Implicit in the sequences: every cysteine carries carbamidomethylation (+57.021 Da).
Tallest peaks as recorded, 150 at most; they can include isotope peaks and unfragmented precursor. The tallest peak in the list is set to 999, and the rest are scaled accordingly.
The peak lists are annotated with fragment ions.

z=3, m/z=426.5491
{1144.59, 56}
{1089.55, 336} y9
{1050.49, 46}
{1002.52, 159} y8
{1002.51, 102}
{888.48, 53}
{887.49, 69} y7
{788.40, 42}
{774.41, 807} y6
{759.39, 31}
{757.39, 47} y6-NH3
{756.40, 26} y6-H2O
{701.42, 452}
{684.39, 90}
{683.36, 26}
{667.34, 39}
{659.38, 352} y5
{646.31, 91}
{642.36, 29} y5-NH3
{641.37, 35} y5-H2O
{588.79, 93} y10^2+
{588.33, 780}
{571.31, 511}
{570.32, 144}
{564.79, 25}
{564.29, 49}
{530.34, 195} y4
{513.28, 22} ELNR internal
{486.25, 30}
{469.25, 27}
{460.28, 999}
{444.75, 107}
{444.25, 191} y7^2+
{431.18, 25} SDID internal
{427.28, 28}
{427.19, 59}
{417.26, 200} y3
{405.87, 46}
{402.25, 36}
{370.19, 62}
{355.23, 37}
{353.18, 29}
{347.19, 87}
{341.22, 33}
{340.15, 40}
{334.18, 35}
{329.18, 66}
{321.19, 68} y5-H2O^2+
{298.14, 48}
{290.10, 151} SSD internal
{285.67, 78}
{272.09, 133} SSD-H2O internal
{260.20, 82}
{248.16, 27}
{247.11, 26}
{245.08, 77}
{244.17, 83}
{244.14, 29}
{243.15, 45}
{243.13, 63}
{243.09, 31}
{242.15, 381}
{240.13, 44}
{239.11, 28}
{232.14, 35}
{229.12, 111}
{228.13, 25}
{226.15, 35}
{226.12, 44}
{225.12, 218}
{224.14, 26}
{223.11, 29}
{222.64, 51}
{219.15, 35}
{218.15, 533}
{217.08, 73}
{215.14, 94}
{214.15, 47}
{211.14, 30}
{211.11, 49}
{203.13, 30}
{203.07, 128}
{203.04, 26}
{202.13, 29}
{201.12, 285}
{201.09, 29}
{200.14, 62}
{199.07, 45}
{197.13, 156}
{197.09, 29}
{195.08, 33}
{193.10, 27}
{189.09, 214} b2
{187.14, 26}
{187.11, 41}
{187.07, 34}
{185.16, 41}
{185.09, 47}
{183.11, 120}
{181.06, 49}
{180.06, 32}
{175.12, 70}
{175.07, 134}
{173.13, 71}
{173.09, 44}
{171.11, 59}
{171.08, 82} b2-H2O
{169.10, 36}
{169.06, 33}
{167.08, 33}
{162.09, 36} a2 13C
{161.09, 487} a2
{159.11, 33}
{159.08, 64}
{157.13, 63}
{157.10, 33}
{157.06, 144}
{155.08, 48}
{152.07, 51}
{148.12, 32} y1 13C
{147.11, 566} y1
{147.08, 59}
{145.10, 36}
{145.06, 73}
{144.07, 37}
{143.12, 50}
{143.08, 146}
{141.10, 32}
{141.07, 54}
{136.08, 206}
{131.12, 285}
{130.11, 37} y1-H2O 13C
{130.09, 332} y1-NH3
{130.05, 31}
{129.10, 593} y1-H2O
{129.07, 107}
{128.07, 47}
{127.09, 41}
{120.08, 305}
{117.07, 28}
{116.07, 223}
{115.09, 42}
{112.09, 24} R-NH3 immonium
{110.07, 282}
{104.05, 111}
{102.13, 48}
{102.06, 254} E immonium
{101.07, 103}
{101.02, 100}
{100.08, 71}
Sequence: TSSDIDELNRK (high)
Modified residues: none | Elemental formula: C51H88N16O22 | Precursor error: -0.3 ppm | Matched intensity: 33% | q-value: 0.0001 | Protein: Laminin subunit gamma-1 (lamc1, Q1LVF0) | Residues whose order the peaks leave open: N9-R10

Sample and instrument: The biological material was derived from Danio rerio. Experimental condition: material: larval heads. The digestion used trypsin. Spectra were acquired on Q Exactive. Multiply charged fragments may be listed at their singly charged m/z, since the data were charge-deconvoluted.